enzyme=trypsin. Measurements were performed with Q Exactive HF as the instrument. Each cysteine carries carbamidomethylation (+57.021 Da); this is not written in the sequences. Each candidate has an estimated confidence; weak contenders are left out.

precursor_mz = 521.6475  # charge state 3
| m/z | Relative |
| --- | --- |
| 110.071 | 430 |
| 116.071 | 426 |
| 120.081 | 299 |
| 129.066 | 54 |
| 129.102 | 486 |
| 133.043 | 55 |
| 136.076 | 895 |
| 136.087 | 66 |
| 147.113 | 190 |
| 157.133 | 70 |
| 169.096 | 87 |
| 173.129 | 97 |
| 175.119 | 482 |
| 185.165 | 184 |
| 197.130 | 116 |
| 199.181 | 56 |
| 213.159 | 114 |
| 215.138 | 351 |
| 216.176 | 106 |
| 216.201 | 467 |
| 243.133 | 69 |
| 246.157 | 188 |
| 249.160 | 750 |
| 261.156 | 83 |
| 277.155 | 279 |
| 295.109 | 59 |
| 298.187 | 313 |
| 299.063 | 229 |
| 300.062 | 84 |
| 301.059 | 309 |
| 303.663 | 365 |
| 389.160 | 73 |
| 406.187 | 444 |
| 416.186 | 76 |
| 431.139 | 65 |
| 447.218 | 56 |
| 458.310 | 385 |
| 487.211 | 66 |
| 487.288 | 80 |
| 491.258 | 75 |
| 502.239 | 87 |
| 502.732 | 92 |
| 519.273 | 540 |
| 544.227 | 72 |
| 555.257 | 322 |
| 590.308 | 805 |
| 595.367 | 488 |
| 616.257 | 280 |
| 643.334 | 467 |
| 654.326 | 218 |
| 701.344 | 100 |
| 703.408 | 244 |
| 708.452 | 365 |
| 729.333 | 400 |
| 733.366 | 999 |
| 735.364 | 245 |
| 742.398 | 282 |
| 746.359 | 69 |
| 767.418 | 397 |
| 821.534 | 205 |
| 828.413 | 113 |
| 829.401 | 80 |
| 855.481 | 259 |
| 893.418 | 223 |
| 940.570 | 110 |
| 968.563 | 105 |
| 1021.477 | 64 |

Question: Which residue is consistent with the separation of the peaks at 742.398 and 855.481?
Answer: The interval measures 113.083 and matches leucine or isoleucine (L/I), residue mass 113.084.

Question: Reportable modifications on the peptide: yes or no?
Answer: No, nothing to report.

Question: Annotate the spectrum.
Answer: y5 = 595.367, y1 = 175.119, b5 = 643.334, immonium H = 110.071, y4 = 458.310, y6 = 708.452, y5++ = 298.187, immonium F = 120.081, b6 = 742.398, b7 = 855.481, y7 = 821.534, a8 = 940.570, b8 = 968.563

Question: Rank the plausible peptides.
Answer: RPFQNVLIHGLIR (prob. 0.99)

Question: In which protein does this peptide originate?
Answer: Valine--tRNA ligase (valS, Q8DSL1), residues 502 to 514.